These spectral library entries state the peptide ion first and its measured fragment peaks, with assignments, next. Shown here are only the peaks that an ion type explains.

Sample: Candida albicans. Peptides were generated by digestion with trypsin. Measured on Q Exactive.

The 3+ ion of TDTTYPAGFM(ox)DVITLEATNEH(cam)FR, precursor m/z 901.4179
217.082 181 b2
226.120 67 PAG internal
300.120 154 b3-18
318.130 57 b3
322.190 71 y2
401.166 205 b4-18
516.272 77 y3
564.233 95 b5-18
635.248 165 PAGFM(ox)D internal
645.320 58 y4
759.359 59 y5
860.395 105 y6
931.442 356 y7
1029.008 56 y18-64^2
1052.510 50 y18-17^2
1060.482 271 y8
1061.010 430 y18^2
1142.558 104 y19^2
1173.564 314 y9
1256.598 193 y10-18
1274.611 999 y10
1370.677 58 y11-17
1387.703 814 y11
1486.751 134 y12
1601.799 240 y13
1684.844 58 y14-64
2057.009 353 y18-64
Chance of being right: 85%